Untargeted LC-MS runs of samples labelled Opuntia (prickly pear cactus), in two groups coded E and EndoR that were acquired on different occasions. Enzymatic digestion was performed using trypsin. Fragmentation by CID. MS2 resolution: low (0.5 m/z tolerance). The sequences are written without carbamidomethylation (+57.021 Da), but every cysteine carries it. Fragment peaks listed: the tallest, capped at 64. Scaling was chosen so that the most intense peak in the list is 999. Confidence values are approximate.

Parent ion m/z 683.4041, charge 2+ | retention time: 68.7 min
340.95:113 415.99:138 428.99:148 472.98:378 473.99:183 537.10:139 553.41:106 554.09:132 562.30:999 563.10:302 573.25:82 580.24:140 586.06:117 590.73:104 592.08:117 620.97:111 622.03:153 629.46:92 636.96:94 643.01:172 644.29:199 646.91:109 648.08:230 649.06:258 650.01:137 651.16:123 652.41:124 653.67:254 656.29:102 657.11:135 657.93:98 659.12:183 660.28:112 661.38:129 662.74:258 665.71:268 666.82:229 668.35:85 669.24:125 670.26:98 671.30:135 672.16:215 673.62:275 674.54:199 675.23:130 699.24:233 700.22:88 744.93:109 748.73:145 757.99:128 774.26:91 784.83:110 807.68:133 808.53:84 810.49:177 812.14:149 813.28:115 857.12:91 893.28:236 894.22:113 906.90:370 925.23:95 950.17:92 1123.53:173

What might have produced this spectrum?
EIPTLILIGPDGK
Certainty: 0.99

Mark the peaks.
562.30 is y11++; 472.98 is y5; 893.28 is b8; 699.24 is y7; 1123.53 is y11; 812.14 is y8; 415.99 is y4; 554.09 is b5; 586.06 is y6; 894.22 is b8 isotope; 925.23 is y9; 700.22 is y7 isotope

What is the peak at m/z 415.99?
m/z: 415.99 | Ion: y4 | Description: the last 4 residues (PDGK), charge 1+